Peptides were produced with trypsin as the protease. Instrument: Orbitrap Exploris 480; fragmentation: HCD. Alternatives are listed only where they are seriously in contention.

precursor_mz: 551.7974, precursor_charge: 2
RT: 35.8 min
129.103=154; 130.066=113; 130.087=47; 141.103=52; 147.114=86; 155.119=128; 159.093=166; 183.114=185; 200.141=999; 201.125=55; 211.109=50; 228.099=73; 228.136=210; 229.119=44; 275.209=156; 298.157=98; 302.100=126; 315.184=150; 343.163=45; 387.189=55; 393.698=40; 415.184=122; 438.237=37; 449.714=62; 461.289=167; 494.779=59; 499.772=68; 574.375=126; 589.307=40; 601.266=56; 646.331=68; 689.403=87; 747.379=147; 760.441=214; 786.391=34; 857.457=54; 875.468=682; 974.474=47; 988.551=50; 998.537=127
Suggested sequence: NLDADIWKK
ID confidence: 0.99
PTMs: none
Chemical formula: C50H79N13O15
Theoretical neutral mass: 1101.5819 Da
Mass error: -1.5 ppm
Intensity explained: 74%
Bonds covered: 8 of 8
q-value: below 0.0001
Precursor neutral mass: 1101.580 Da
Residues the ladder does not order: none
What each peak is:
y1-H2O 129.103
y1-NH3 130.087
y1 147.114
Imm-W 159.093
a2 200.141
int(LD-CO) 201.125
b2-NH3 211.109
b2 228.136
int(LD) 229.119
y2 275.209
int(DAD) 302.100
int(WK) 315.184
b3 343.163
int(LDAD) 415.184
y7^2 438.237
y3 461.289
y8^2 494.779
y4 574.375
y5 689.403
y6 760.441
y7-H2O 857.457
y7 875.468
y8 988.551